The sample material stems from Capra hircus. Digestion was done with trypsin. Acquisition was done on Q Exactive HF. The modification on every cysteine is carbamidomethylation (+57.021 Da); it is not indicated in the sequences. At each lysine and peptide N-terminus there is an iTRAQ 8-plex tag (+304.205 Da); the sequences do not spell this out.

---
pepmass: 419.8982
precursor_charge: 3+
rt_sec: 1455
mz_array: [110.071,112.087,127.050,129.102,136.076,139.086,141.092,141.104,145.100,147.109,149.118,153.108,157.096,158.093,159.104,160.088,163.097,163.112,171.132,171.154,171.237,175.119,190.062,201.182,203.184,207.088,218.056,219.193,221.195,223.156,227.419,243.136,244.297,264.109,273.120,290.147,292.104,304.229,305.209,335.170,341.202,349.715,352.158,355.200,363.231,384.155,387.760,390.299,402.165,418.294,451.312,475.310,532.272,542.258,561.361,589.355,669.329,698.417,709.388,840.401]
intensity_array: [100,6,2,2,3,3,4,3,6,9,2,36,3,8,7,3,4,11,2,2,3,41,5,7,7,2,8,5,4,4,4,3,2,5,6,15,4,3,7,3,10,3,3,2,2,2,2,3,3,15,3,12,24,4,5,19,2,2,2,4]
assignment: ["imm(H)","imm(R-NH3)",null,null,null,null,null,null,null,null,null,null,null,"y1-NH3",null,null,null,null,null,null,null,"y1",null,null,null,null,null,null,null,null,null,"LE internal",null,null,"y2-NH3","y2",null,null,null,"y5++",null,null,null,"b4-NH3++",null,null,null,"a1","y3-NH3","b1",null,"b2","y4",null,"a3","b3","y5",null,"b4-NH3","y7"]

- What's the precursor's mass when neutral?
  1256.673 Da = 3 × (m/z − 1.00728).

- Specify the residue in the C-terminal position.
  R, arginine.

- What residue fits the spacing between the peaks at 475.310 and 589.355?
  Spacing 114.045 -> asparagine (N), residue mass 114.043.

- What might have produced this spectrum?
  LGNHLEDR
Confidence: 0.99
Not ruled out: nothing close

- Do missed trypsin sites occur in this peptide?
  Missed sites: 0.